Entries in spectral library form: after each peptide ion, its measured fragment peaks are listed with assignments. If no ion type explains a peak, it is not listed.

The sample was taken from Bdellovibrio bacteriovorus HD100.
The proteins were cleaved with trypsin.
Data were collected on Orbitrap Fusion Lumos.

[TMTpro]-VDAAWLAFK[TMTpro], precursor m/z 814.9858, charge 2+
ion at 305.21, 20 (cleaved tag)
ion at 371.21, 5 (internal-AWL)
ion at 376.29, 19 (a1)
ion at 404.28, 42 (b1)
ion at 444.19, 4 (internal-DAAW)
ion at 451.32, 57 (y1)
ion at 519.31, 68 (b2)
ion at 562.35, 6 (a3)
ion at 590.35, 47 (b3)
ion at 598.39, 66 (y2)
ion at 633.39, 11 (a4)
ion at 661.38, 100 (b4)
ion at 669.42, 76 (y3)
ion at 782.51, 46 (y4)
ion at 805.98, 8 (precursor-H2O++)
ion at 819.47, 26 (a5)
ion at 847.46, 78 (b5)
ion at 932.55, 5 (a6)
ion at 960.55, 63 (b6)
ion at 968.59, 32 (y5)
ion at 1031.58, 61 (b7)
ion at 1039.62, 12 (y6)
ion at 1110.66, 22 (y7)
ion at 1150.66, 4 (a8)
ion at 1178.65, 19 (b8)
ion at 1225.69, 20 (y8)
Assignment confidence: 0.99

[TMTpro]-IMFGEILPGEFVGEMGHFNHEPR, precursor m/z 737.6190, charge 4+
ion at 272.17, 31 (y2)
ion at 284.12, 29 (internal-PGE)
ion at 334.14, 15 (internal-FGE)
ion at 390.30, 10 (a1)
ion at 418.30, 11 (b1)
ion at 431.19, 20 (internal-PGEF)
ion at 549.34, 34 (b2)
ion at 652.31, 10 (y5)
ion at 696.41, 15 (b3)
ion at 753.43, 21 (b4)
ion at 799.38, 14 (y6)
ion at 871.89, 9 (y15++)
ion at 882.47, 100 (b5)
ion at 920.41, 21 (y16++)
ion at 993.47, 22 (y8)
ion at 995.56, 20 (b6)
ion at 996.56, 25 (b6 isotope)
ion at 1124.50, 10 (y9)
ion at 1310.57, 16 (y11)
Assignment confidence: 0.99

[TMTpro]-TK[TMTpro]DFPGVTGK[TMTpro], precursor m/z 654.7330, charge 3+
ion at 305.21, 13 (cleaved tag)
ion at 406.26, 7 (b1)
ion at 451.32, 17 (y1)
ion at 477.30, 100 (b3++)
ion at 508.34, 30 (y2)
ion at 550.83, 40 (b4++)
ion at 609.39, 50 (y3)
ion at 627.87, 26 (b6++)
ion at 677.40, 16 (b7++)
ion at 708.46, 7 (y4)
ion at 765.48, 14 (y5)
ion at 792.45, 11 (internal-K[TMTpro]DFP)
ion at 862.53, 61 (y6)
ion at 953.59, 23 (b3)
ion at 1009.60, 32 (y7)
ion at 1072.66, 8 (a4)
ion at 1100.66, 13 (b4)
Assignment confidence: 0.99

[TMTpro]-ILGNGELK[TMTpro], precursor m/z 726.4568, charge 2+
ion at 305.21, 32 (cleaved tag)
ion at 390.30, 44 (a1)
ion at 418.30, 100 (b1)
ion at 451.32, 49 (y1)
ion at 503.39, 5 (a2)
ion at 531.38, 39 (b2)
ion at 564.40, 33 (y2)
ion at 588.40, 15 (b3)
ion at 693.44, 7 (y3)
ion at 702.45, 26 (b4)
ion at 717.45, 10 (precursor-H2O++)
ion at 717.94, 19 (precursor-NH3++)
ion at 750.47, 26 (y4)
ion at 759.46, 12 (b5)
ion at 860.52, 9 (a6)
ion at 864.51, 12 (y5)
ion at 871.48, 5 (b6-NH3)
ion at 888.51, 42 (b6)
ion at 921.53, 56 (y6)
ion at 1001.59, 27 (b7)
ion at 1017.59, 4 (y7-NH3)
ion at 1034.61, 64 (y7)
Assignment confidence: 0.99